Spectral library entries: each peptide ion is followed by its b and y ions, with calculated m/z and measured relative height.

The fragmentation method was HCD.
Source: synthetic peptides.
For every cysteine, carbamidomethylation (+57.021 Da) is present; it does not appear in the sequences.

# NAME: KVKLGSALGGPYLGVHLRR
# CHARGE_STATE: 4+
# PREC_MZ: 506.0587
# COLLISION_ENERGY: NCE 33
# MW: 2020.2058
Mass | RelativeIntensity | label
175.119 | 0.15 | y1
228.171 | 0.02 | b2
342.724 | 0.02 | b7 2+
369.230 | 0.07 | y6 2+
370.889 | 0.14 | y9 3+
389.896 | 0.03 | y10 3+
425.772 | 0.08 | y7 2+
507.304 | 0.13 | y8 2+
526.371 | 0.01 | b5
555.830 | 0.19 | y9 2+
584.341 | 0.19 | y10 2+
598.688 | 0.02 | y17 3+
612.852 | 1.00 | y11 2+
669.394 | 0.14 | y12 2+
684.440 | 0.08 | b7
704.912 | 0.03 | y13 2+
776.939 | 0.02 | y15 2+
833.481 | 0.03 | y16 2+

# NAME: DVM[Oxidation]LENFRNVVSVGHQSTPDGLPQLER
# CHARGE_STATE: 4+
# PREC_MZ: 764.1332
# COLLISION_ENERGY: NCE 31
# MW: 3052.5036
Mass | RelativeIntensity | label
175.119 | 0.09 | y1
215.103 | 0.12 | b2
304.162 | 0.03 | y2
321.682 | 0.52 | y5 2+
362.138 | 0.17 | b3
417.246 | 0.07 | y3
475.222 | 0.03 | b4
511.242 | 0.02 | b8 2+
512.775 | 0.08 | y9 2+
545.304 | 0.09 | y4
568.264 | 0.04 | b9 2+
617.798 | 0.06 | b10 2+
642.357 | 1.00 | y5
730.386 | 0.01 | y20 3+
739.373 | 0.05 | y13 2+
760.382 | 0.04 | b13 2+
767.884 | 0.01 | y14 2+
812.462 | 0.13 | y7
817.418 | 0.09 | y15 2+
857.422 | 0.02 | b15 2+
860.437 | 0.09 | y23 3+
860.934 | 0.10 | y16 2+
898.132 | 0.12 | y24 3+
910.469 | 0.08 | y17 2+
917.457 | 0.02 | b25 3+
921.452 | 0.06 | b16 2+
927.489 | 0.05 | y8
947.143 | 0.13 | y25 3+
964.968 | 0.03 | b17 2+
1015.492 | 0.08 | b18 2+
1024.542 | 0.28 | y9
1121.531 | 0.02 | b20 2+
1125.590 | 0.04 | y10
1150.042 | 0.15 | b21 2+
1206.584 | 0.07 | b22 2+
1212.622 | 0.09 | y11
1340.680 | 0.03 | y12

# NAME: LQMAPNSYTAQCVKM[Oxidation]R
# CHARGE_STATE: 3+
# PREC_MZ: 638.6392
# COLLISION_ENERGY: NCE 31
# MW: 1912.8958
Mass | RelativeIntensity | label
175.119 | 0.12 | y1
242.150 | 0.74 | b2
322.154 | 0.05 | y2
355.178 | 0.01 | y5 2+
373.190 | 0.15 | b3
444.228 | 0.02 | b4
450.249 | 0.06 | y3
505.250 | 0.05 | y8 2+
549.318 | 0.03 | y4
586.781 | 0.04 | y9 2+
630.297 | 0.14 | y10 2+
655.323 | 0.06 | b6
687.319 | 0.11 | y11 2+
709.348 | 0.09 | y5
735.845 | 1.00 | y12 2+
771.364 | 0.28 | y13 2+
836.884 | 0.24 | y14 2+
900.913 | 0.01 | y15 2+
908.444 | 0.12 | y7
1009.492 | 0.17 | y8
1172.555 | 0.06 | y9
1259.587 | 0.06 | y10
1373.630 | 0.03 | y11
1470.683 | 0.03 | y12

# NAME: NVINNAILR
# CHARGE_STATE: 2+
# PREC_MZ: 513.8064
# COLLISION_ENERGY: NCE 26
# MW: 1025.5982
Mass | RelativeIntensity | label
175.119 | 0.03 | y1
214.119 | 0.39 | b2
288.203 | 0.04 | y2
327.203 | 0.08 | b3
401.287 | 0.04 | y3
407.251 | 0.07 | y7 2+
456.785 | 0.01 | y8 2+
472.324 | 0.04 | y4
586.367 | 0.08 | y5
700.410 | 0.47 | y6
813.494 | 1.00 | y7

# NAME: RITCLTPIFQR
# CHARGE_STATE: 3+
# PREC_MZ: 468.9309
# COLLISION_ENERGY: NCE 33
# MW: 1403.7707
Mass | RelativeIntensity | label
175.119 | 0.13 | y1
266.139 | 0.02 | b4 2+
270.192 | 0.03 | b2
303.178 | 0.04 | y2
330.695 | 0.15 | y5 2+
371.240 | 0.08 | b3
373.205 | 0.28 | b6 2+
381.219 | 0.01 | y6 2+
450.246 | 0.30 | y3
531.271 | 0.44 | b4
563.330 | 0.17 | y4
644.355 | 0.29 | b5
660.383 | 1.00 | y5
745.403 | 0.10 | b6
761.430 | 0.05 | y6

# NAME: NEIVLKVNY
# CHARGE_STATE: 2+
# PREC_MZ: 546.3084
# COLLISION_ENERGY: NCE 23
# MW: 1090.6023
Mass | RelativeIntensity | label
182.081 | 0.19 | y1
244.093 | 0.91 | b2
296.124 | 0.08 | y2
357.177 | 0.62 | b3
368.224 | 0.02 | y6 2+
395.193 | 0.03 | y3
424.766 | 0.04 | y7 2+
455.771 | 0.03 | b8 2+
456.245 | 0.18 | b4
489.287 | 0.01 | y8 2+
523.287 | 0.18 | y4
569.329 | 0.06 | b5
636.372 | 0.46 | y5
697.424 | 0.01 | b6
735.440 | 1.00 | y6
796.493 | 0.10 | b7
848.524 | 0.85 | y7
910.536 | 0.11 | b8